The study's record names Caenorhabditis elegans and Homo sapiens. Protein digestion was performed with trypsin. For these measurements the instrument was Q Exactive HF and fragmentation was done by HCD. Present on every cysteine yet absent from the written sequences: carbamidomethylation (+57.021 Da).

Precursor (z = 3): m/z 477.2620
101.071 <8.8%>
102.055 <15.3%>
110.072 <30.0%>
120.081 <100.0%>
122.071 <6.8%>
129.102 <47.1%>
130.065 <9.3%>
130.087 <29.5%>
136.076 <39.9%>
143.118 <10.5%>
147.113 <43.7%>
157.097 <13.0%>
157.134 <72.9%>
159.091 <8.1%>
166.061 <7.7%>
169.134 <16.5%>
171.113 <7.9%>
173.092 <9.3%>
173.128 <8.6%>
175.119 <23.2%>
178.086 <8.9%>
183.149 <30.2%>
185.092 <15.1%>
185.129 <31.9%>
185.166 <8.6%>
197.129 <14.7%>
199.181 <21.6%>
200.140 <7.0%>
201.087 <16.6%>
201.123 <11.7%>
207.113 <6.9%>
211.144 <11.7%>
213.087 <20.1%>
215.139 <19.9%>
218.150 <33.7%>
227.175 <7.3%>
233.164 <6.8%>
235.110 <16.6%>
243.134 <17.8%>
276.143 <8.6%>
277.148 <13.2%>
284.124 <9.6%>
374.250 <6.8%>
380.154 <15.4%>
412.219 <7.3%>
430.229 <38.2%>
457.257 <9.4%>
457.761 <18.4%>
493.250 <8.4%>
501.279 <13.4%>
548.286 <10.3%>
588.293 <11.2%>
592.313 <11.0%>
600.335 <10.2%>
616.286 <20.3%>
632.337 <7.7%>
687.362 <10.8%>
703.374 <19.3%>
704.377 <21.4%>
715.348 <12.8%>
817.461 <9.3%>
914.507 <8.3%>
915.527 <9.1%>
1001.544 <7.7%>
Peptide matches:
- IADQSPLIVQM[Oxidation]AK 0.99
Modifications: oxidation on M11; Explained intensity: 27%; Bonds covered: 5 of 12; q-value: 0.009; Protein match: Probable enoyl-CoA hydratase, mitochondrial (ech-6, P34559); Position in protein: 227-239; Species: Caenorhabditis elegans; Order taken from the database: I1-A2, D3-S5, P6-I8, V9-M11
Explained peaks: 147.113 y1 +K; 218.150 y2 +A; 592.313 y5 +VQM[Oxidation]; 915.527 y8 +PLI; 185.129 b2 +IA; 129.102 y1-H2O; 130.087 y1-NH3; 200.140 y2-H2O; 201.123 y2-NH3; 157.134 a2; 101.071 imm. Q